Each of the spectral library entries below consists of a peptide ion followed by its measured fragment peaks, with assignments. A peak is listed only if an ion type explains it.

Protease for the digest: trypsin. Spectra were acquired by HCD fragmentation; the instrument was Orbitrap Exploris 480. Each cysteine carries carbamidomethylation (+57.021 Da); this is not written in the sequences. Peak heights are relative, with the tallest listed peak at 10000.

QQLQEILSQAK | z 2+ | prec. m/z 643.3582
101.071 / 5159 (a1), 102.055 / 2475 (immonium E), 129.102 / 9783 (y1-H2O), 130.086 / 4166 (y1-NH3), 147.113 / 8332 (y1)
201.123 / 3619 (y2-NH3), 218.150 / 3759 (y2), 240.098 / 3790 (b2-NH3), 257.124 / 2428 (b2), 353.182 / 2828 (b3-NH3)
433.239 / 4368 (y4), 546.324 / 4038 (y5), 634.354 / 10000 (prec-H2O++), 659.410 / 3130 (y6), 788.453 / 4791 (y7)
899.480 / 2593 (y8-NH3), 916.508 / 4057 (y8), 1029.595 / 4756 (y9)
Reliability: 99%

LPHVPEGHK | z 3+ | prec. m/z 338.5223
102.055 / 1912 (immonium E), 110.071 / 4961 (immonium H), 129.102 / 3673 (y1-H2O), 130.086 / 1729 (y1-NH3), 147.113 / 3691 (y1)
284.147 / 1567 (y5++), 300.827 / 1364 (y8+++), 334.187 / 3147 (internal PHV), 341.193 / 1930 (y3), 348.203 / 2790 (b3)
402.212 / 3846 (y7++), 421.183 / 1411 (internal PEGH), 441.732 / 1626 (y8-H2O++), 450.738 / 5690 (y8++), 549.278 / 2628 (y5-H2O)
567.289 / 10000 (y5), 666.357 / 4363 (y6)
Reliability: 99%